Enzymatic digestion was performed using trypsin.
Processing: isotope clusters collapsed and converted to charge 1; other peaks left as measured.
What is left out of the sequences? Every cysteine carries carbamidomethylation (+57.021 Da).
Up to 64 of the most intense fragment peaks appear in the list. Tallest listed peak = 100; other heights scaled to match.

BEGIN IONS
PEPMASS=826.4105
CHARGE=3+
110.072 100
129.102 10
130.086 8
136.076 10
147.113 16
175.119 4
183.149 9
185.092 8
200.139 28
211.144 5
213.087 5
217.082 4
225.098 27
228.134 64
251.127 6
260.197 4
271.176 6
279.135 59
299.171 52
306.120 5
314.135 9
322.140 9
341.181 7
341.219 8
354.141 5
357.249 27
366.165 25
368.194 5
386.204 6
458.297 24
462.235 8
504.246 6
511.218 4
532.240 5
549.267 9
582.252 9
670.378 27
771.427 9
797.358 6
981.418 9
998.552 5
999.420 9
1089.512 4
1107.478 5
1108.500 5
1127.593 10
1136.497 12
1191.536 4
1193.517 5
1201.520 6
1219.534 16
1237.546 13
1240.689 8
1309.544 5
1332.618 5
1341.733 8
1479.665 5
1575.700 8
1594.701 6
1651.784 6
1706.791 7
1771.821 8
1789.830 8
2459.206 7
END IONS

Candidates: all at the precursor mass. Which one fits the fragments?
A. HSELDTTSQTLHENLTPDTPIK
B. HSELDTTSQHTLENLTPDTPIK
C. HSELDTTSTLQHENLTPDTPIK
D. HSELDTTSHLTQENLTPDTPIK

Selected: B, HSELDTTSQHTLENLTPDTPIK. In terms of matched b and y ions, the counts are 15 for A, 18 for B, 14 for C and 14 for D.

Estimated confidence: 0.99
Fragment assignments: 110.072 -> immonium H | 129.102 -> y1-H2O | 130.086 -> y1-NH3 | 147.113 -> y1 | 183.149 -> internal-PI-CO | 185.092 -> internal-PD-CO | 200.139 -> internal-NL-CO | 211.144 -> internal-PI | 213.087 -> internal-PD | 217.082 -> internal-SE | 225.098 -> b2 | 228.134 -> internal-NL | 260.197 -> y2 | 314.135 -> internal-TPD | 354.141 -> b3 | 357.249 -> y3 | 458.297 -> y4 | 582.252 -> b5 | 670.378 -> y6 | 771.427 -> y7 | 797.358 -> b14 2+ | 981.418 -> b9-H2O | 998.552 -> y9 | 1108.500 -> a10 | 1127.593 -> y10 | 1136.497 -> b10 | 1219.534 -> b11-H2O | 1237.546 -> b11 | 1240.689 -> y11 | 1332.618 -> b12-H2O | 1341.733 -> y12 | 1479.665 -> b13 | 1575.700 -> b14-H2O | 1706.791 -> b15 | 1789.830 -> b16-H2O